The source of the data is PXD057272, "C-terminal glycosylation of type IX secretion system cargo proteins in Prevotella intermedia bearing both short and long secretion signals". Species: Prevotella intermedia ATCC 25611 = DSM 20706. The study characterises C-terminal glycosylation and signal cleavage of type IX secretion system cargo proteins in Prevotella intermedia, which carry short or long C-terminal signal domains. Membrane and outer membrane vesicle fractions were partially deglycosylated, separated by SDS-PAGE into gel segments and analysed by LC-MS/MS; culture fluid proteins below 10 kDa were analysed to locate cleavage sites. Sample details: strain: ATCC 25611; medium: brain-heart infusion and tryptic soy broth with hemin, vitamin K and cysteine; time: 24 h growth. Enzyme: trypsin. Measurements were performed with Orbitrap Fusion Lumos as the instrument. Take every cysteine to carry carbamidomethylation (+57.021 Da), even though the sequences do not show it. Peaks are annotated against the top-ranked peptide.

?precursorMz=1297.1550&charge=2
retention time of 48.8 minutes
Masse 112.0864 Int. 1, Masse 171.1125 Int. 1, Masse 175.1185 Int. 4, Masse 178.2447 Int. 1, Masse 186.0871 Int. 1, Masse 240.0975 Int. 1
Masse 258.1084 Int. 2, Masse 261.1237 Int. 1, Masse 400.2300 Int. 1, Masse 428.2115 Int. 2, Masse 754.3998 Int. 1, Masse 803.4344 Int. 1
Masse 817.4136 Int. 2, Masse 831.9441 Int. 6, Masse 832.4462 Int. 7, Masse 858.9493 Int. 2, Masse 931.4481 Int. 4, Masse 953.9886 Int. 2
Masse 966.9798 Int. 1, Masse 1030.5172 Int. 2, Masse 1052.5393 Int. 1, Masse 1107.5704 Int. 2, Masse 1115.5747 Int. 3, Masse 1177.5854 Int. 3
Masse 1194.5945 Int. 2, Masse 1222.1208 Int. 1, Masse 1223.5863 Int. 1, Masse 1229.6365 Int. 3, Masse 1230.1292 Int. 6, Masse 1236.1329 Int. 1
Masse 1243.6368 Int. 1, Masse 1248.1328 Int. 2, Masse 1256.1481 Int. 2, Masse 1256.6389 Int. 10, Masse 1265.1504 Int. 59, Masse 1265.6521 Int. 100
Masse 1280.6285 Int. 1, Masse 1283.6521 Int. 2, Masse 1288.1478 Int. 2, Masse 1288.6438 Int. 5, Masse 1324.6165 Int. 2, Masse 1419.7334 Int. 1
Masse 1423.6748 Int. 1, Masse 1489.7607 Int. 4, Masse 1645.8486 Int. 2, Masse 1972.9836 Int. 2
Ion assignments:
175.1185 y_1
1194.5945 y_9
803.4344 y_13++
831.9441 y_14++
171.1125 b_2
428.2115 b_4
817.4136 y_6-NH3
931.4481 y_7-NH3
1030.5172 y_8-NH3
1177.5854 y_9-NH3
1489.7607 y_12-NH3
1265.1504 precursor-CH4SO++
1288.1478 precursor-H2O++
1288.6438 precursor-NH3++
112.0864 Imm-R-NH3
832.4462 y_14++ iso1
1265.6521 precursor-CH4SO++ iso1
Shortlist: {"GLEQLM(+15.99)NEGVAQLFVNQFNNRR": 0.90}
Elemental formula: C111H177N35O35S | Calculated mass: 2592.2867 Da | Precursor error: +3.4 ppm | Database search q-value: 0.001 | Source protein: Peptide chain release factor 3 (prfC, A0A2M8TSS5) | Protein positions: 408-429 | Residues the ladder does not order: G1-L2, E3-Q4, L5-E8, V10-L13, F14-R21